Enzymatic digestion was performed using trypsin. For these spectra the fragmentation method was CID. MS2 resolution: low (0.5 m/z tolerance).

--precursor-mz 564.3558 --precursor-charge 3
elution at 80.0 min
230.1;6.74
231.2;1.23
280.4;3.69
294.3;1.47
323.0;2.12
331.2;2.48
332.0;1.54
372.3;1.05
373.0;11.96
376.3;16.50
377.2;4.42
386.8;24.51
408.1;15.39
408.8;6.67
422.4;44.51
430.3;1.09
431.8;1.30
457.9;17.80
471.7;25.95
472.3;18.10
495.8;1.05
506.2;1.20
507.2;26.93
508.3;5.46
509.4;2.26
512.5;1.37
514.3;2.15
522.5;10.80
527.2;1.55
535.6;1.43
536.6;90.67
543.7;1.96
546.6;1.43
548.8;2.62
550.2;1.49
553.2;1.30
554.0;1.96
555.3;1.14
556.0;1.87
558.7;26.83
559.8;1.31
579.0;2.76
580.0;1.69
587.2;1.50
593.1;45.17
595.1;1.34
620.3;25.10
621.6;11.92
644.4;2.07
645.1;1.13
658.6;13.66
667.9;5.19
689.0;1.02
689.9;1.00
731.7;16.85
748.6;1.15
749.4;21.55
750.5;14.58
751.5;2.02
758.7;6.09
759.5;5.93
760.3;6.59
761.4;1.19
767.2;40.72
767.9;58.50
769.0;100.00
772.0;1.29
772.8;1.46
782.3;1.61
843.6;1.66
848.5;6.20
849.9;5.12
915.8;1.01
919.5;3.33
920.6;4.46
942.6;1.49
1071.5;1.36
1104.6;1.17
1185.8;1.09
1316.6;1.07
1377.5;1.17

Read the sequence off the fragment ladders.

Converting the precursor at m/z 564.3558 (3+) to neutral mass gives 1690.046 Da.

Series: y; read from: C-terminus; start: water plus a proton (19.018):
y1 376.3: +357.3 = K(+229.16)
y2 507.2: +130.9 = M
y3 620.3: +113.1 = L/I
y4 749.4: +129.1 = E
y5 848.5: +99.1 = V
y6 919.5: +71.0 = A
From: last y ion; to: whole peptide (MH+); difference: 771.6 = residues left unassigned

Sequence with mass gaps: [771.6]AVELMK(tmt). Read L as L or I.

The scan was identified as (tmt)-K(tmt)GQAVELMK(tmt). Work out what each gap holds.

- (tmt)-K(tmt)GQ: calculated 771.501, observed 771.6
Whole peptide: calculated 1690.042 Da, measured 1690.046.

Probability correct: 99%
Fragment ions: 323.0 [b2++]; 376.3 [y1+]; 377.2 [y1+ isotope]; 386.8 [b3++]; 422.4 [b4++]; 471.7 [b5++]; 507.2 [y2+]; 508.3 [y2+ isotope]; 536.6 [b6++]; 558.7 [precursor-H2O+++]; 593.1 [b7++]; 620.3 [y3+]; 644.4 [b2+]; 658.6 [b8++]; 749.4 [y4+]; 848.5 [y5+]; 919.5 [y6+]